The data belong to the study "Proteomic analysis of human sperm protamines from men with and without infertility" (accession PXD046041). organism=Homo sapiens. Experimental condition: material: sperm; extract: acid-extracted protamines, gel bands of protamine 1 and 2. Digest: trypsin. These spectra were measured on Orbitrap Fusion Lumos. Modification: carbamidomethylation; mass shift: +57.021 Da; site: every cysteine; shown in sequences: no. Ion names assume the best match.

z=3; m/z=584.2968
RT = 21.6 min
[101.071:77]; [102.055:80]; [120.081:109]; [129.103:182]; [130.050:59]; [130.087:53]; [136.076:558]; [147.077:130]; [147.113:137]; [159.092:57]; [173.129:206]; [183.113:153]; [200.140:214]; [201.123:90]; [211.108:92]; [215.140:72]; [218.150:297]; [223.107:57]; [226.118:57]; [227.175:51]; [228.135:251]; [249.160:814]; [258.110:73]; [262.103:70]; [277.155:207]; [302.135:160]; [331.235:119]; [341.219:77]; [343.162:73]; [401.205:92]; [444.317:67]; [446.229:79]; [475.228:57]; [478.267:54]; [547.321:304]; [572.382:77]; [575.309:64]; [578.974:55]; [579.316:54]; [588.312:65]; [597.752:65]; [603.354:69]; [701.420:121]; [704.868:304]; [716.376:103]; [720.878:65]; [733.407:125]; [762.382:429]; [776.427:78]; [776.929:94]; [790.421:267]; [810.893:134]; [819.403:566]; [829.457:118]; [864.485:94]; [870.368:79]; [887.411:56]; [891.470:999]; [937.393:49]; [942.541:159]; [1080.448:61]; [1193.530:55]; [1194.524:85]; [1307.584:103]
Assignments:
| m/z | ion |
|---|---|
| 147.113 | y1 +K |
| 218.150 | y2 +A |
| 331.235 | y3 +I |
| 444.317 | y4 +L |
| 572.382 | y5 +Q |
| 701.420 | y6 +E |
| 864.485 | y7 +Y |
| 704.868 | y11++ |
| 762.382 | y12++ +D |
| 819.403 | y13++ +N |
| 228.135 | b2 +LN |
| 343.162 | b3 +D |
| 887.411 | b7 |
| 129.103 | y1-H2O |
| 130.087 | y1-NH3 |
| 201.123 | y2-NH3 |
| 810.893 | y13-NH3++ |
| 211.108 | b2-NH3 |
| 200.140 | a2 |
| 101.071 | immonium Q |
| 102.055 | immonium E |
| 136.076 | immonium Y |
Rank 1: LNDMRQEYEQLIAK
Est. probability: 0.99
Elemental formula: C75H123N21O25S
Calculated monoisotopic mass: 1749.8720 Da
Error: -1.9 ppm
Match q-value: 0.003
Protein: Keratin, type I cytoskeletal 9 (KRT9, P35527)
Residues: 323-336
Organism: Homo sapiens
Termini: one end was not made by the enzyme